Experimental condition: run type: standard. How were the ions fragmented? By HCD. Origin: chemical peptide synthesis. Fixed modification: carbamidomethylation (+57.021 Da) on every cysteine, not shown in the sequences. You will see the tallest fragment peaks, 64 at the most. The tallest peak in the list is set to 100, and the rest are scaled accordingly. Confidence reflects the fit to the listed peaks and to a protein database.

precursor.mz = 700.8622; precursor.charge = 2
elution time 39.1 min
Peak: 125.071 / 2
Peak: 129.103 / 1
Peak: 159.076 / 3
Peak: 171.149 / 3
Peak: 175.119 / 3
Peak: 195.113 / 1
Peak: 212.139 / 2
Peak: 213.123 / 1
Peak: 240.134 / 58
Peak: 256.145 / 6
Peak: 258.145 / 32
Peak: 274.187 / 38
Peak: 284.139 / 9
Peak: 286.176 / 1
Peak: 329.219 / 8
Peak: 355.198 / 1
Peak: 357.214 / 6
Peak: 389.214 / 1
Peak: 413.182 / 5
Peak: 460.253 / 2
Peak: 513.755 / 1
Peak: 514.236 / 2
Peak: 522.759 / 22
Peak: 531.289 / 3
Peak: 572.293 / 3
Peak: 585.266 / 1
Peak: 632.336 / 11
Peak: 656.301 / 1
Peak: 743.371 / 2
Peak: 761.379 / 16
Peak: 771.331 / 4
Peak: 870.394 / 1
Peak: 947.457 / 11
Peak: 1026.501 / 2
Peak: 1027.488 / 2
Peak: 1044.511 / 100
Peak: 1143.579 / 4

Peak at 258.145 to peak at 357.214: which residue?
It works out to 99.069, which fits valine (V) (residue mass 99.068).

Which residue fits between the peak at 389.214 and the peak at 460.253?
Between the peaks lies a gap of 71.039, matching alanine (A), for which the residue mass is 71.037.

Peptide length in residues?
The peptide has 13 residues.

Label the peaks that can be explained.
ion	m/z
b2	159.076
y1	175.119
b3-H2O	240.134
internal PW-CO	256.145
b3	258.145
y2	274.187
internal PW	284.139
internal SVV	286.176
a4	329.219
b4	357.214
y3	389.214
internal PWE	413.182
y4	460.253
y9-H2O++	513.755
y9++	522.759
y5	531.289
y10++	572.293
internal PWETA	585.266
y6	632.336
internal PWETAA	656.301
y7-H2O	743.371
y7	761.379
y8	947.457
y9-H2O	1026.501
y9-NH3	1027.488
y9	1044.511
y10	1143.579

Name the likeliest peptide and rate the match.
ASVVPWETAADVR
Match probability: 99%

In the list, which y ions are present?
y1, y2, y3, y4, y5, y6, y7, y8, y9 and y10.